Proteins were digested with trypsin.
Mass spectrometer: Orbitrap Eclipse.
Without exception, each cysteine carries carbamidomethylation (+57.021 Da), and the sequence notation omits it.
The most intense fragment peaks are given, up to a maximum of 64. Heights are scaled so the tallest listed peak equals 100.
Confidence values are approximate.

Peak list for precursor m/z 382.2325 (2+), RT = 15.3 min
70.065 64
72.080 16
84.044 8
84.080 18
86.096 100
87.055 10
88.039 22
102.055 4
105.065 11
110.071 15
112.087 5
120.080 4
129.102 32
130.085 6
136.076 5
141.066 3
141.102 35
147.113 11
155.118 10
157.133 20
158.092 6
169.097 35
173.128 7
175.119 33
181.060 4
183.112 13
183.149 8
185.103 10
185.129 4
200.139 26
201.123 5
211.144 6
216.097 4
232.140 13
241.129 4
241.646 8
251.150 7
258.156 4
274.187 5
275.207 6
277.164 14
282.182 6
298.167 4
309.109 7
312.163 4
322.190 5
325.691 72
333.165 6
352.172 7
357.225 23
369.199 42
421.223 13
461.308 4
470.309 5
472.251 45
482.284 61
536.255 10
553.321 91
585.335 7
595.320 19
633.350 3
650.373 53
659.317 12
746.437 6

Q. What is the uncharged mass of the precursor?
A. Using (m/z − 1.00728) × 2, the mass is 762.450 Da.

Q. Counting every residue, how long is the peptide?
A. It contains 7 residues.

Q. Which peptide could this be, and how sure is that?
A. IPALHGR
Match confidence: 0.99

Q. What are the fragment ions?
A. 70.065 [immonium P], 86.096 [immonium L/I], 110.071 [immonium H], 112.087 [immonium R-NH3], 141.102 [internal PA-CO], 157.133 [internal AL-CO], 158.092 [y1-NH3], 169.097 [internal PA], 175.119 [y1], 183.149 [a2], 185.129 [internal AL], 211.144 [b2], 232.140 [y2], 241.646 [y4²⁺], 251.150 [internal LH], 277.164 [y5²⁺], 282.182 [b3], 322.190 [internal ALH], 325.691 [y6²⁺], 352.172 [y3-NH3], 369.199 [y3], 482.284 [y4], 553.321 [y5], 633.350 [y6-NH3], 650.373 [y6]